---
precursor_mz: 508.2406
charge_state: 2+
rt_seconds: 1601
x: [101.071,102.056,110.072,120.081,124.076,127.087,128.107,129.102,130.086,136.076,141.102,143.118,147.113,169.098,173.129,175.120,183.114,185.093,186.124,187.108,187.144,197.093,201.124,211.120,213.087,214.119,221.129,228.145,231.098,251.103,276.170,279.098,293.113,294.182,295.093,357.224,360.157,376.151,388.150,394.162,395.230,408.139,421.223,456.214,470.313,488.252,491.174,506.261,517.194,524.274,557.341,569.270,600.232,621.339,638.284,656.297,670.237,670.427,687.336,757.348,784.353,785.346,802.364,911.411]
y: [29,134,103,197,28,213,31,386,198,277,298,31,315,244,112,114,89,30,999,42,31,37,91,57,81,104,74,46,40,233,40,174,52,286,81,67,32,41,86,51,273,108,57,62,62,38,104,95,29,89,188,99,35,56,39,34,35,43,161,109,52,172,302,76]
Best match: NVDYETFK (99%)
Chemical formula: C46H66N10O16
Monoisotopic mass: 1014.4658 Da
Organism: Homo sapiens
Residues the ladder does not order: N1-V2
Fragment annotation:
imm(E) 102.056
imm(F) 120.081
y1-H2O 129.102
y1-NH3 130.086
imm(Y) 136.076
y1 147.113
a2 186.124
b2-NH3 197.093
internal ET-H2O 213.087
b2 214.119
internal ET 231.098
internal DY-CO 251.103
y2-H2O 276.170
internal DY 279.098
internal YE 293.113
y2 294.182
internal YET-H2O 376.151
internal YET 394.162
y3 395.230
internal DYE 408.139
y4-H2O 506.261
y4 524.274
y5 687.336
y6-H2O 784.353
y6 802.364

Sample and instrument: The sample was taken from Homo sapiens. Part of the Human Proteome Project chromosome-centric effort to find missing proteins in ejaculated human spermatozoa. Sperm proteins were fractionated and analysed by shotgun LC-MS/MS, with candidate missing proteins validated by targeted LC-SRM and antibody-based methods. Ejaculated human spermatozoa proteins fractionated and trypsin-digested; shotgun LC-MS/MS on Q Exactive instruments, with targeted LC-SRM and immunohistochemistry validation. Sample details: material: ejaculated spermatozoa. Digested with trypsin. Fragmentation type: HCD.